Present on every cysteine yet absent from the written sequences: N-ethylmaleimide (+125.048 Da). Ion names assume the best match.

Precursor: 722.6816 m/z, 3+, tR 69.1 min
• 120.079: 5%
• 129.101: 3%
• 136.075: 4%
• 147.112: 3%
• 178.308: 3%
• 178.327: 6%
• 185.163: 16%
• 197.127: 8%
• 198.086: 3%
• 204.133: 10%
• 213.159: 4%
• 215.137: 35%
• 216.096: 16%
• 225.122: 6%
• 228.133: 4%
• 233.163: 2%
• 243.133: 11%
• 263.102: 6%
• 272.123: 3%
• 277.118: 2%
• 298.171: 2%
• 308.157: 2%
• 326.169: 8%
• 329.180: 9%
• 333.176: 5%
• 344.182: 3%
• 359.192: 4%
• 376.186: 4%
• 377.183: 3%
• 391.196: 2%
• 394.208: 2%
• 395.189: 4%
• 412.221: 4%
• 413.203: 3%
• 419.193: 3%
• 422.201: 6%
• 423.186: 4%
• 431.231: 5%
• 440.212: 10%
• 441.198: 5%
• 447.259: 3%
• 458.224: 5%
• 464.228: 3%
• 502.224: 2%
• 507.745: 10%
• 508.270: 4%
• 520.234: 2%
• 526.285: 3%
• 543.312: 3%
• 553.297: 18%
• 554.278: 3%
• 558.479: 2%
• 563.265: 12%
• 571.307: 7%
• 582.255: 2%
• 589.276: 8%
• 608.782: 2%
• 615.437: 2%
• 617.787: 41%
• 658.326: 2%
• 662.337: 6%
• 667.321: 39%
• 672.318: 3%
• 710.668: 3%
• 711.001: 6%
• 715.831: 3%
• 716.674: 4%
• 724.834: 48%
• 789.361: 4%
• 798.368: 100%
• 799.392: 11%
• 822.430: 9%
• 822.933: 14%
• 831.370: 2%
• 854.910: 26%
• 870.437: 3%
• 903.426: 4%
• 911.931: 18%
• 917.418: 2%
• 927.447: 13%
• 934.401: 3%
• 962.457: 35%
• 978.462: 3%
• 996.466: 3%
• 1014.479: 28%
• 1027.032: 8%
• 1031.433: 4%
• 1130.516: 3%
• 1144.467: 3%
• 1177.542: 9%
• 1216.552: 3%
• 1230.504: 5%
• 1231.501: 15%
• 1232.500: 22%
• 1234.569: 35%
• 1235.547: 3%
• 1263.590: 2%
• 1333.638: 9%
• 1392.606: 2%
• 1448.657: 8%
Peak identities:
y1	147.112
y2	204.133
y3	333.176
y5	563.265
y6	662.337
y7	799.392
y8	870.437
y9	927.447
y9²⁺	464.228
y10	1014.479
y10²⁺	507.745
y11	1177.542
y11²⁺	589.276
y12	1234.569
y12²⁺	617.787
y13	1333.638
y13²⁺	667.321
y14	1448.657
y14²⁺	724.834
y15²⁺	798.368
y16²⁺	854.910
y17²⁺	911.931
y18²⁺	962.457
b2	243.133
b3	344.182
b4	458.224
b5	571.307
y1-H2O	129.101
y7-H2O²⁺	391.196
y10-H2O	996.466
y12-H2O	1216.552
y12-H2O²⁺	608.782
y14-H2O²⁺	715.831
y15-H2O²⁺	789.361
y17-NH3²⁺	903.426
b2-H2O	225.122
b3-H2O	326.169
b4-H2O	440.212
b4-NH3	441.198
b5-H2O	553.297
b5-NH3	554.278
a2	215.137
a5	543.312
p-H2O³⁺	716.674
TN-H2O internal	198.086
TN internal	216.096
NL internal	228.133
FD internal	263.102
DVG internal	272.123
LTN internal	329.180
LFD internal	376.186
FDVG internal	419.193
immonium F	120.079
immonium Y	136.075
Possible sequences:
1) ELTNLFDVGYSGAHVTEEGK | 99%
Chemical formula: C95H144N24O34; Share of listed intensity explained: 76%; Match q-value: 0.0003; Order not fixed by the main ion series: E1-L2, T16-E17

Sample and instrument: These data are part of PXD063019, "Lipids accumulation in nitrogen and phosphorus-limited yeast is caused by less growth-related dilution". Species in the dataset: Yarrowia lipolytica and Rhodotorula toruloides. Sample conditions: strain: IFO0880; material: cells; method: label-free data-dependent acquisition, Orbitrap Fusion Lumos. Protease used: trypsin. Fragmentation method: HCD.